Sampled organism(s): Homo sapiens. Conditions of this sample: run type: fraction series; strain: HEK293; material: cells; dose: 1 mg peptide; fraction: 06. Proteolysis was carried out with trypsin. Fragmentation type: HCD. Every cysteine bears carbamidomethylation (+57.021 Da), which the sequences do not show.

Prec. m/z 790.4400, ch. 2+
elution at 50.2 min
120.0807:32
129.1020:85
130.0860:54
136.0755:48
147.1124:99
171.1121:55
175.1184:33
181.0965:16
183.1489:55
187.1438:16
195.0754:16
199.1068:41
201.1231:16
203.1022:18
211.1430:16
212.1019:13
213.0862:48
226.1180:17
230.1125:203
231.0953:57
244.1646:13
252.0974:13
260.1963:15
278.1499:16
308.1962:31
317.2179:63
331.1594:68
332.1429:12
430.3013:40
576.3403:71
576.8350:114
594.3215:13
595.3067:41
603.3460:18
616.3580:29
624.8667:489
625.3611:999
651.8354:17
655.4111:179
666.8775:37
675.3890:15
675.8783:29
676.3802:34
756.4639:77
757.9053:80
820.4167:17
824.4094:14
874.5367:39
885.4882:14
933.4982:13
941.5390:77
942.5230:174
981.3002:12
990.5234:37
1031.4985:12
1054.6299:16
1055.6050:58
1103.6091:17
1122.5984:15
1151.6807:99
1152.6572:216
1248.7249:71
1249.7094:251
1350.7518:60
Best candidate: TQTPPLGQ(deam)TPQLGLK
Match confidence: fairly confident, 90%
Monoisotopic mass: 1578.8617 Da; Precursor mass error: +2.4 ppm; Backbone bonds with an ion: 11 of 14; Source protein: Eukaryotic translation initiation factor 4 gamma 2 (EIF4G2, P78344); Protein positions: 506-520; Taxon: Homo sapiens; Residues the ladder does not order: T1-Q2, G7-Q8, P10-Q11
Fragment ions: 129.10: y1-H2O | 130.09: y1-NH3 | 147.11: y1 | 171.11: LG internal | 181.10: TP-H2O internal | 183.15: PL-CO internal | 199.11: TP internal | 203.10: Q(deam)T-CO internal | 211.14: PL internal | 212.10: b2-H2O | 213.09: b2-NH3 | 226.12: PQ internal | 230.11: b2 | 231.10: Q(deam)T internal | 260.20: y2 | 308.20: PPL internal | 317.22: y3 | 331.16: b3 | 430.30: y4 | 576.84: y11^2 | 595.31: PPLGQ(deam)T internal | 616.36: y12-H2O^2 | 625.36: y12^2 | 655.41: y6 | 666.88: y13-H2O^2 | 675.88: y13^2 | 676.38: y13^2 13C | 756.46: y7 | 824.41: b8 | 942.52: y9 | 1055.61: y10 | 1152.66: y11 | 1249.71: y12 | 1350.75: y13